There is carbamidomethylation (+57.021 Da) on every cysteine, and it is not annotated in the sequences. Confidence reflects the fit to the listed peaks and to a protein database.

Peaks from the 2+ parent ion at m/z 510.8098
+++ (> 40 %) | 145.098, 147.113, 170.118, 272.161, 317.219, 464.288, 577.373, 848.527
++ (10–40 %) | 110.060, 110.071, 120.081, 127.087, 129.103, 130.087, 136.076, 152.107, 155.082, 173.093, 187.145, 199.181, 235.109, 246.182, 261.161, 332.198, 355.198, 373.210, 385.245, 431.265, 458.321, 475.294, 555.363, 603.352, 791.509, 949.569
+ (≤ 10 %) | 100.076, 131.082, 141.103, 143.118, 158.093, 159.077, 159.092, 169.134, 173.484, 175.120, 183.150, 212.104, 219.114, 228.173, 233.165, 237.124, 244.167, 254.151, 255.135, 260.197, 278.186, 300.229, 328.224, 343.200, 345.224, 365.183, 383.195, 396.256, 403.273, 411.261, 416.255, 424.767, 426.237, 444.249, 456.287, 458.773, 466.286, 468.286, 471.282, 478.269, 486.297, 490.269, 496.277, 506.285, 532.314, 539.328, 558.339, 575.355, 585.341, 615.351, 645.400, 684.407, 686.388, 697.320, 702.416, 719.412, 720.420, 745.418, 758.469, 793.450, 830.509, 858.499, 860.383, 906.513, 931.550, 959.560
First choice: ATGK(hib)LFAVK
Probability: 90%
Lower-ranked matches: none in contention
Theoretical neutral mass: 1019.6015 Da; Mass error: +3.4 ppm; Matched intensity: 59%; Bonds covered: 8 of 8; Taxon: Mus musculus; Precursor neutral mass: 1019.605 Da
Assignments: 147.113 y1 | 246.182 y2 | 317.219 y3 | 464.288 y4 | 577.373 y5 | 791.509 y6 | 396.256 y6(2+) | 848.527 y7 | 424.767 y7(2+) | 949.569 y8 | 475.294 y8(2+) | 173.093 b2 | 444.249 b4 | 129.103 y1-H2O | 130.087 y1-NH3 | 228.173 y2-H2O | 416.255 y7-NH3(2+) | 466.286 y8-H2O(2+) | 155.082 b2-H2O | 212.104 b3-H2O | 426.237 b4-H2O | 686.388 b6-H2O | 145.098 a2 | 131.082 internal TG-CO | 159.077 internal TG | 219.114 internal FA | 233.165 internal LF-CO | 244.167 internal GK(hib)-CO | 261.161 internal LF | 272.161 internal GK(hib) | 300.229 internal K(hib)L-CO | 328.224 internal K(hib)L | 332.198 internal LFA | 355.198 internal TGK(hib)-H2O | 373.210 internal TGK(hib) | 385.245 internal GK(hib)L | 431.265 internal LFAV | 486.297 internal TGK(hib)L | 532.314 internal GK(hib)LF | 120.081 Imm-F

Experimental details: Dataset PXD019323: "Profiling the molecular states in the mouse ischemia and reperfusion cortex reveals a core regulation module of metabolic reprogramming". The analysed material came from Mus musculus. The study examines how lactate accumulating during the ischemia stage of ischemic stroke affects brain injury through protein lysine lactylation. Label-free proteome and lactylproteome profiling compared mouse ischemic cortex from sham mice, mice after 6 h ischemia, and mice after 1.5 h ischemia plus 24 h reperfusion, with three replicates per group. The digesting enzyme was trypsin. Instrument used: Q Exactive Plus. Fragmentation used: HCD.